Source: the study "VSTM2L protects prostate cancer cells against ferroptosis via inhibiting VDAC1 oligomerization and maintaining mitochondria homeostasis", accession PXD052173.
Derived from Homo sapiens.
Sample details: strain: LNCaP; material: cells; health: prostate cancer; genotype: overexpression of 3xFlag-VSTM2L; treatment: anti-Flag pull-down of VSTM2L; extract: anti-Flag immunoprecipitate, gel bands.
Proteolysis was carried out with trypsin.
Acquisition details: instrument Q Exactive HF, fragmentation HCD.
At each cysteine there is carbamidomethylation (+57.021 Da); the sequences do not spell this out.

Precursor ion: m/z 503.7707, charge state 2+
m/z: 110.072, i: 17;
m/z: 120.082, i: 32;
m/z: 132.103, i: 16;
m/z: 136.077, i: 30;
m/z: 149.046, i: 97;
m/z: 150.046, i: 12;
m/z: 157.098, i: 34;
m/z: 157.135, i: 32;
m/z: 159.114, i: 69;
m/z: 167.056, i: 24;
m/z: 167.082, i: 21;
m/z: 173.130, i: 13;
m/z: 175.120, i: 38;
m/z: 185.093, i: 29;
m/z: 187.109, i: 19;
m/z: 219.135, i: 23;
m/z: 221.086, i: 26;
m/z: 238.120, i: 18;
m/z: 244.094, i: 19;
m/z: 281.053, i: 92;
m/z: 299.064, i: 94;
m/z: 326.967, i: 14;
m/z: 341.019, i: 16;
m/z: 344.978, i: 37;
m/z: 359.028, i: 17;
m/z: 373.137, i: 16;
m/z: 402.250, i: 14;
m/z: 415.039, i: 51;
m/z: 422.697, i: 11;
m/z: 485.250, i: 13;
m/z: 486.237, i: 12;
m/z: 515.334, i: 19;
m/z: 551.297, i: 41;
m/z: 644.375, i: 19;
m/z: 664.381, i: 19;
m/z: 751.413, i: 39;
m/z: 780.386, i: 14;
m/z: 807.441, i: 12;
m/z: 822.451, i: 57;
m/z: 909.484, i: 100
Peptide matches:
#1 PSASLGVGYR, 99%
PTMs: none
Molecular formula: C44H71N13O14
Theoretical neutral mass: 1005.5243 Da
Precursor error: +2.5 ppm
Protein match: RNA-binding protein 14 (RBM14, Q96PK6)
Residues: 253-262
Protein's organism: Homo sapiens
Observed mass: 1005.527 Da
Order not fixed by the main ion series: G6-Y9
Marked peaks:
175.120  y1
551.297  y5
664.381  y6
751.413  y7
822.451  y8
909.484  y9
185.093  b2
167.082  b2-H2O
238.120  b3-H2O
157.098  a2
136.077  imm. Y